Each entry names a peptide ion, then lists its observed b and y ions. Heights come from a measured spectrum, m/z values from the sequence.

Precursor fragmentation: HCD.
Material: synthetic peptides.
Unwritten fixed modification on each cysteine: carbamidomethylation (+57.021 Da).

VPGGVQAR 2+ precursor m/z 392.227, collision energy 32
175.119; 70 y1
197.128; 31 b2
246.156; 27 y2
254.150; 6 b3
311.171; 36 b4
342.693; 999 y7++
374.215; 98 y3
473.283; 30 y4
530.305; 212 y5
587.326; 998 y6
684.379; 225 y7

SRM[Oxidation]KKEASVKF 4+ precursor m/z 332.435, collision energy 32
166.086; 355 y1
197.128; 31 y3++
244.140; 395 b2
294.181; 999 y2
324.187; 101 b5++
388.708; 50 b6++
391.176; 49 b3
393.250; 129 y3
404.732; 30 y7++
424.226; 80 b7++
467.742; 148 b8++
480.282; 114 y4
519.271; 81 b4
551.319; 28 y5

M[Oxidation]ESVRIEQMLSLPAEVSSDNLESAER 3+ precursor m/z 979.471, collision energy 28
175.119; 199 y1
277.085; 89 b2
304.162; 69 y2
462.231; 291 y4
495.240; 535 b8++
560.760; 338 b9++
591.273; 230 y5
617.302; 128 b10++
660.818; 188 b11++
704.357; 117 y6
752.350; 439 y14++
818.400; 327 y7
861.413; 136 b7
933.427; 255 y8
989.472; 321 b8
1020.459; 424 y9
1107.491; 999 y10
1120.513; 224 b9
1206.560; 385 y11
1233.597; 121 b10
1320.629; 135 b11
1330.663; 137 y24++
1335.602; 202 y12
1433.713; 579 b12
1503.692; 891 y14

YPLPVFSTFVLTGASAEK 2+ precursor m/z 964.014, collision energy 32
147.113; 95 y1
261.123; 999 b2
276.155; 77 y2
347.193; 92 y3
374.207; 295 b3
434.225; 167 y4
471.260; 77 b4
505.262; 62 y5
562.283; 258 y6
570.329; 73 b5
663.331; 346 y7
679.354; 124 y13++
717.397; 48 b6
776.415; 400 y8
777.414; 247 y15++
804.429; 20 b7
833.956; 49 y16++
875.483; 234 y9
882.483; 14 y17++
905.477; 13 b8
1022.552; 222 y10
1052.545; 43 b9
1123.599; 209 y11
1151.614; 79 b10
1210.631; 364 y12
1264.698; 33 b11
1357.700; 477 y13
1456.768; 135 y14
1553.821; 826 y15
1666.905; 127 y16

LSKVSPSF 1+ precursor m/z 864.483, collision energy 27
253.118; 53 y2
329.218; 185 b3
350.171; 352 y3
428.287; 534 b4
437.203; 476 y4
515.319; 999 b5
536.271; 44 y5
612.372; 60 b6
664.366; 176 y6
699.404; 97 b7
751.398; 68 y7

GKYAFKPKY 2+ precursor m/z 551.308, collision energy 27
182.081; 171 y1
186.124; 680 b2
310.176; 209 y2
349.187; 253 b3
407.229; 392 y3
420.224; 150 b4
458.750; 98 y7++
460.771; 278 b8++
522.797; 78 y8++
535.324; 130 y4
567.293; 89 b5
682.392; 244 y5
695.388; 110 b6
753.429; 506 y6
916.493; 999 y7

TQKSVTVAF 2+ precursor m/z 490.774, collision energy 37
166.086; 999 y1
230.114; 163 b2
237.123; 319 y2
323.182; 26 b6++
336.192; 8 y3
358.208; 38 b3
440.250; 12 y8++
445.241; 54 b4
544.309; 46 b5
645.357; 143 b6
744.425; 56 b7
751.435; 20 y7
815.462; 8 b8

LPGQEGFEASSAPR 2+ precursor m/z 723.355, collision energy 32
175.119; 26 y1
211.144; 78 b2
268.166; 32 b3
272.172; 115 y2
343.209; 57 y3
396.224; 74 b4
430.241; 72 y4
517.273; 164 y5
525.267; 44 b5
588.310; 264 y6
589.775; 24 y11++
618.286; 17 y12++
666.813; 999 y13++
717.353; 272 y7
729.357; 5 b7
858.399; 5 b8
864.421; 164 y8
921.442; 674 y9
929.436; 12 b9
1016.468; 5 b10
1050.485; 435 y10
1178.544; 91 y11
1235.565; 557 y12
1332.618; 75 y13